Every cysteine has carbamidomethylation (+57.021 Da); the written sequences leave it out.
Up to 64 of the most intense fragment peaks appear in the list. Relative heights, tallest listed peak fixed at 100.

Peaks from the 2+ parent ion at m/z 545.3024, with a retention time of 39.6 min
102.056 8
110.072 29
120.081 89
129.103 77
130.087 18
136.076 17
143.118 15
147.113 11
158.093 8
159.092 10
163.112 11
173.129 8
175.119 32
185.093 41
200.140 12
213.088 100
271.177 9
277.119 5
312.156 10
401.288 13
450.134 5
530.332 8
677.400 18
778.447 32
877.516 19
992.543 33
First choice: PDVTFELLR [almost certain, 99%]
Modified residues: none
Chemical formula: C50H80N12O15
Theoretical neutral mass: 1088.5866 Da
Precursor error: +3.3 ppm
Explained intensity: 67%
Source protein: Alpha-1-B glycoprotein (A1BG, F6VJR6)
Protein positions: 438-446
Organism: Equus caballus
Observed mass: 1088.590 Da
Termini: one end was not made by the enzyme
Order not fixed by the main ion series: none
Marked peaks: y1 +R 175.119; y3 +LL 401.288; y4 +E 530.332; y5 +F 677.400; y6 +T 778.447; y7 +V 877.516; y8 +D 992.543; b2 +PD 213.088; b3 +V 312.156; y1-NH3 158.093; y2-NH3 271.177; a2 185.093; FE internal 277.119; imm(E) 102.056; imm(F) 120.081

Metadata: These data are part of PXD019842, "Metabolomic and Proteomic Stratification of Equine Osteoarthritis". Material from Equus caballus was analysed. Sample details: material: synovial fluid; extract: native (no depletion). Digestion enzyme: trypsin. Acquisition was done on Q Exactive.